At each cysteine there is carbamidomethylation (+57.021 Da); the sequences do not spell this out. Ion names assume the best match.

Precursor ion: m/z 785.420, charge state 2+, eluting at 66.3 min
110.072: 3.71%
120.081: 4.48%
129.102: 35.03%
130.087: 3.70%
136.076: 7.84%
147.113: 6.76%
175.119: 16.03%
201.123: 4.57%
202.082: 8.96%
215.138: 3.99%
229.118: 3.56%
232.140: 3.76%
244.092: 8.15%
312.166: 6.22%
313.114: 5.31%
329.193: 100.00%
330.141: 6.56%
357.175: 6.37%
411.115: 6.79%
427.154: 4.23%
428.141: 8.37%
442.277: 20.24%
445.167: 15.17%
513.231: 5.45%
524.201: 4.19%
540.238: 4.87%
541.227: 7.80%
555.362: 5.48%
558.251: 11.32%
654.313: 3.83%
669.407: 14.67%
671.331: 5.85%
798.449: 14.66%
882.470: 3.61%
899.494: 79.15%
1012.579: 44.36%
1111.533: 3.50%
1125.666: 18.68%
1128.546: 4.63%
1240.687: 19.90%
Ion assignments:
| m/z | ion |
|---|---|
| 175.119 | y1 +R |
| 232.140 | y2 +G |
| 329.193 | y3 +P |
| 442.277 | y4 +L |
| 555.362 | y5 +L |
| 669.407 | y6 +N |
| 798.449 | y7 +E |
| 899.494 | y8 +T |
| 1012.579 | y9 +I |
| 1125.666 | y10 +L |
| 1240.687 | y11 +D |
| 202.082 | b2 +SN |
| 330.141 | b3 +Q |
| 445.167 | b4 +D |
| 558.251 | b5 +L |
| 671.331 | b6 +I |
| 1128.546 | b10 |
| 312.166 | y3-NH3 |
| 882.470 | y8-NH3 |
| 313.114 | b3-NH3 |
| 427.154 | b4-H2O |
| 428.141 | b4-NH3 |
| 540.238 | b5-H2O |
| 541.227 | b5-NH3 |
| 654.313 | b6-NH3 |
| 1111.533 | b10-NH3 |
| 201.123 | internal DL-CO |
| 215.138 | internal IT |
| 229.118 | internal DL |
| 244.092 | internal QD |
| 357.175 | internal QDL |
Best hit: SNQDLITENLLPGR
Confidence in the match: 90%
Modified residues: none; Molecular formula: C66H112N20O24; Share of listed intensity explained: 86%; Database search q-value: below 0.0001; Measured neutral mass: 1568.825 Da

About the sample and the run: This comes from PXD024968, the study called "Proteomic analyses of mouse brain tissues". In terms of species, the sample is from Mus musculus. Protease for the digest: trypsin. Recorded with HCD fragmentation (instrument: Q Exactive HF).